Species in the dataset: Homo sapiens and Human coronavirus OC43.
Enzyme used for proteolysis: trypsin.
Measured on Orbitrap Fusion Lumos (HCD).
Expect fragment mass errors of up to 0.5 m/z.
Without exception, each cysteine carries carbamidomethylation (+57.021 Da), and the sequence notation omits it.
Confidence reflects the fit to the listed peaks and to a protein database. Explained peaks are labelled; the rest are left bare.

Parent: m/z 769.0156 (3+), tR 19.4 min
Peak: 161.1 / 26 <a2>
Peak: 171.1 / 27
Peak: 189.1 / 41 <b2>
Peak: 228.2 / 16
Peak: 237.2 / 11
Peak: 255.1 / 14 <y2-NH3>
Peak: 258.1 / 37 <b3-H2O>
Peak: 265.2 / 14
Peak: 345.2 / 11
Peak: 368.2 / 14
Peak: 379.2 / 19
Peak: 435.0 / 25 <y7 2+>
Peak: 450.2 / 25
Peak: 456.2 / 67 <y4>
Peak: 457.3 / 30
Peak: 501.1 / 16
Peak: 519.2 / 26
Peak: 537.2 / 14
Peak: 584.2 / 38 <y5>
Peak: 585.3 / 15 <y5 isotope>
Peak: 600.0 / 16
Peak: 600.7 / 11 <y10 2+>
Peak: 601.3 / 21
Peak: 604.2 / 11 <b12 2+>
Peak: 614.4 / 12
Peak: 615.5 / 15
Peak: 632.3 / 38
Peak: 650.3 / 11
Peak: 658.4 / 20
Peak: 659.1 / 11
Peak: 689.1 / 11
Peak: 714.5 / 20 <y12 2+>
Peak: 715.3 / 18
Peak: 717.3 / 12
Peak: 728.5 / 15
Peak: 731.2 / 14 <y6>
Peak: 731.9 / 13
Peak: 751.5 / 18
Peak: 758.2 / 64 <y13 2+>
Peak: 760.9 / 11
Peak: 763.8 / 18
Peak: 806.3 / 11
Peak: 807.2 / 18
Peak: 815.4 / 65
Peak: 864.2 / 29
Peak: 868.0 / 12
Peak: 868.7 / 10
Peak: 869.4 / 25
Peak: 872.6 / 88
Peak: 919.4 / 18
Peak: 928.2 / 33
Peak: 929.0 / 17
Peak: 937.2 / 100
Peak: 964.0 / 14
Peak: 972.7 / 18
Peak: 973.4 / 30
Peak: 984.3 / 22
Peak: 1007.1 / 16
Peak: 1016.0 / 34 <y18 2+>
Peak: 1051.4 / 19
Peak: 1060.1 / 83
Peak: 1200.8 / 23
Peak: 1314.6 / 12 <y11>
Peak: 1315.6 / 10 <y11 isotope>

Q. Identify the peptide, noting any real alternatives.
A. STSSAENNSLDTDDHFKPSPR
Estimated confidence: 0.99